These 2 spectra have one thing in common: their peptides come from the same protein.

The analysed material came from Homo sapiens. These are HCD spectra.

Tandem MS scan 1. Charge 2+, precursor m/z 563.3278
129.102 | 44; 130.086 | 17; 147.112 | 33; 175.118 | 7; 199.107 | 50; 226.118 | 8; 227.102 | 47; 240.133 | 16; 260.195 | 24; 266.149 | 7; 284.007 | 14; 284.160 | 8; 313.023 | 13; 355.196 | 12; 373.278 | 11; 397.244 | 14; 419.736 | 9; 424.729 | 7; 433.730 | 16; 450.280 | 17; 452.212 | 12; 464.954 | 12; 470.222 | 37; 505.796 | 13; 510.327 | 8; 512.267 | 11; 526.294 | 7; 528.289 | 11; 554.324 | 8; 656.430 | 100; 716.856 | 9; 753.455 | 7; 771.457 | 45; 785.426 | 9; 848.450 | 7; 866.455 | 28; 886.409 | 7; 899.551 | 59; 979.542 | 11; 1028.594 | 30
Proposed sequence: PEKDPSVLIK
Probability: 0.99
Identified fragments:
129.102,y1-H2O
130.086,y1-NH3
147.112,y1
199.107,a2
227.102,b2
260.195,y2
266.149,internal PSV-H2O
284.160,internal PSV
355.196,b3
373.278,y3
397.244,internal PSVL
424.729,b8-H2O 2+
433.730,b8 2+
450.280,y8 2+
452.212,b4-H2O
470.222,b4
505.796,y9-H2O 2+
510.327,internal PSVLI
554.324,parent-H2O 2+
656.430,y6
771.457,y7
848.450,b8-H2O
866.455,b8
899.551,y8
979.542,b9
1028.594,y9

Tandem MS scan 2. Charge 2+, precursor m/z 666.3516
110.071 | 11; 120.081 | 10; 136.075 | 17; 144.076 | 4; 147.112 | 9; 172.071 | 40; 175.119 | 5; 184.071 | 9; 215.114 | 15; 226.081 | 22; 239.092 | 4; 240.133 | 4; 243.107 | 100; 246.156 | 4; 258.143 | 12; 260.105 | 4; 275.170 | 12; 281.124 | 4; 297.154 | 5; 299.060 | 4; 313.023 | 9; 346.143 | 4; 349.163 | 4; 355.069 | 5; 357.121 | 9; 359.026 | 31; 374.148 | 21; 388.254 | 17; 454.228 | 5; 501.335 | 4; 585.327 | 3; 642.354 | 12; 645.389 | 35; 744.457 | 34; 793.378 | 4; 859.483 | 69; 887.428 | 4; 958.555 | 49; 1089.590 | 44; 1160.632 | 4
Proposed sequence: NGAMVDVGSLLQK
Probability: 0.99
Identified fragments:
144.076,a2
147.112,y1
172.071,b2
215.114,a3
226.081,b3-NH3
243.107,b3
258.143,y2-NH3
260.105,internal GAM
275.170,y2
346.143,internal MVD
357.121,b4-NH3
374.148,b4
388.254,y3
501.335,y4
645.389,y6
744.457,y7
859.483,y8
958.555,y9
1089.590,y10
1160.632,y11

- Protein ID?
  Cell division cycle and apoptosis regulator protein 1 (CCAR1, Q8IX12).

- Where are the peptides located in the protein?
  PEKDPSVLIK (513-522), NGAMVDVGSLLQK (1028-1040).

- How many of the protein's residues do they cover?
  23 of 1150 residues; coverage 2%.